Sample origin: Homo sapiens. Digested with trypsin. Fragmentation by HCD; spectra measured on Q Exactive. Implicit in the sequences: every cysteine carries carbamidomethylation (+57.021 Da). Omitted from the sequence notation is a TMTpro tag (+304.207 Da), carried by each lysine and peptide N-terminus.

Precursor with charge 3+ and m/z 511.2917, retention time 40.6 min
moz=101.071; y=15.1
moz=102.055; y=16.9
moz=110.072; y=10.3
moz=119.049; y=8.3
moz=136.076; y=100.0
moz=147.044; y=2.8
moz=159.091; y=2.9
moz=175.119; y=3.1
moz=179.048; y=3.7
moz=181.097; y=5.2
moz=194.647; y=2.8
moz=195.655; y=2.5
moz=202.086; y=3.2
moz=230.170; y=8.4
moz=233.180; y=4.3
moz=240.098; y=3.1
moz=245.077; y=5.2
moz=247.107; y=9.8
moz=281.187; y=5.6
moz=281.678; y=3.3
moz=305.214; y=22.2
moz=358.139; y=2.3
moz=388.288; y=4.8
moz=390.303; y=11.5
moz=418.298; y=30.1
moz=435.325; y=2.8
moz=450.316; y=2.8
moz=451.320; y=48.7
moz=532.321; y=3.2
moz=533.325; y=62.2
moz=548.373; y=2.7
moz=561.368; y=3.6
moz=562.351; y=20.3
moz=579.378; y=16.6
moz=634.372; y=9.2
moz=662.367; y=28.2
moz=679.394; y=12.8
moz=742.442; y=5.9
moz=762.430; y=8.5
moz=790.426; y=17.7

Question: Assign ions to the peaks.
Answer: [(451.320, "y1 +K"), (579.378, "y2 +Q"), (742.442, "y3 +Y"), (418.298, "b1 +L"), (533.325, "b2 +D"), (662.367, "b3 +E"), (790.426, "b4 +Q"), (561.368, "y2-H2O"), (562.351, "y2-NH3"), (281.678, "y2-NH3^2"), (390.303, "a1"), (634.372, "a3"), (762.430, "a4"), (245.077, "DE internal"), (101.071, "Q immonium"), (102.055, "E immonium"), (136.076, "Y immonium"), (305.214, "tag ion")]

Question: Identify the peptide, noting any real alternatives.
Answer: LDEQYQK - firm, 99%